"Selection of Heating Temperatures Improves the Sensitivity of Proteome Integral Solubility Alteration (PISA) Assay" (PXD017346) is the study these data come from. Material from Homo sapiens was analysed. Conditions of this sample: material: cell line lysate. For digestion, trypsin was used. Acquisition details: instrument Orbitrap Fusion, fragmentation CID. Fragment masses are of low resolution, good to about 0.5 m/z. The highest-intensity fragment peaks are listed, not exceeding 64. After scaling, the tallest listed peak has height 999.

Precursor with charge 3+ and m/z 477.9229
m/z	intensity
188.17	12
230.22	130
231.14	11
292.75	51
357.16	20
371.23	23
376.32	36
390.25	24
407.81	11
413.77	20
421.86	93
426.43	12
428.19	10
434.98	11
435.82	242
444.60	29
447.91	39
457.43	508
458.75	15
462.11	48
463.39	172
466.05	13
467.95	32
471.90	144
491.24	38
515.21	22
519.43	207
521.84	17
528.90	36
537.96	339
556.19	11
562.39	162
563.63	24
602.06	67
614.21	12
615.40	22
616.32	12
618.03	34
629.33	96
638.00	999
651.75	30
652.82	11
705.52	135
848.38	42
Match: [TMT6plex]-C[Carbamidomethyl]EVTEVSK[TMT6plex] with a sodium ion in place of a proton (+21.982 Da) (unlocalised) (90%)
Neutral mass: 1430.747 Da
Annotation:
376.32	y1
390.25	b1
435.82	b5^2+
457.43	y6^2+
463.39	y2
471.90	prec-H2O^3+
491.24	a2
528.90	b7^2+
562.39	y3